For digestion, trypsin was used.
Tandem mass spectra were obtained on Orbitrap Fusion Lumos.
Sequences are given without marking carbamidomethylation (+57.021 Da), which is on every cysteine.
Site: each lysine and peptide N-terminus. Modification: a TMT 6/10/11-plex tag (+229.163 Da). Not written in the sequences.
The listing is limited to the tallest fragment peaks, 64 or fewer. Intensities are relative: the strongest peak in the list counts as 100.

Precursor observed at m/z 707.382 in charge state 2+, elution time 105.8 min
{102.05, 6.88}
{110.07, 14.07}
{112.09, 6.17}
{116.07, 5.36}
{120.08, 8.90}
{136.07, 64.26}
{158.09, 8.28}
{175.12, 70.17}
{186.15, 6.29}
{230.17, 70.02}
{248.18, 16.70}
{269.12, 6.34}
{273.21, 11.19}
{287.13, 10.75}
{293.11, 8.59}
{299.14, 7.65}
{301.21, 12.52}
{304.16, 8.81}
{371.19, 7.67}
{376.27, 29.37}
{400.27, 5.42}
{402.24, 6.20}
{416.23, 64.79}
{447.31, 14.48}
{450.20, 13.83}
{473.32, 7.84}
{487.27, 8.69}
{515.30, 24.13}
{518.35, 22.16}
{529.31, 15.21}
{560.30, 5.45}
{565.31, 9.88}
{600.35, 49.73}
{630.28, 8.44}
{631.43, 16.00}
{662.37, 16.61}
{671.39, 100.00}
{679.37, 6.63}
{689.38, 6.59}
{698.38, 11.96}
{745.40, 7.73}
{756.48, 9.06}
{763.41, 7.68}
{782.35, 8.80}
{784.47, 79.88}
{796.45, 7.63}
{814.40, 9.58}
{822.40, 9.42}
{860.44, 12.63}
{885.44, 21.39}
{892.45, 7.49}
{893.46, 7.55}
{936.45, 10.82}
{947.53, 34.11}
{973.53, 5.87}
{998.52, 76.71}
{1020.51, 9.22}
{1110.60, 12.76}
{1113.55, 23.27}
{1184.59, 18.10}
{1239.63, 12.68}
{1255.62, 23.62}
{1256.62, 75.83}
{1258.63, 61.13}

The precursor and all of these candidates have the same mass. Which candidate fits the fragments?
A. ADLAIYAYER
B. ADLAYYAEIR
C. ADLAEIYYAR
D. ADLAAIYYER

Candidate D: ADLAAIYYER. Matched b and y ions per candidate: 13 for A, 11 for B, 10 for C and 16 for D.

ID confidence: 0.99
Matched peaks:
ion	m/z
y1	175.12
y2	304.16
y4	630.28
y6	814.40
y7	885.44
y8	998.52
y9	1113.55
b1	301.21
b2	416.23
b3	529.31
b4	600.35
b5	671.39
b6	784.47
b7	947.53
b8	1110.60
b9	1239.63
y1-NH3	158.09
y2-NH3	287.13
y3-NH3	450.20
a1	273.21
a6	756.48
p-H2O^2+	698.38
YE internal	293.11
DLAA internal	371.19
immonium E	102.05
immonium R-NH3	112.09
immonium Y	136.07
whole tag	230.17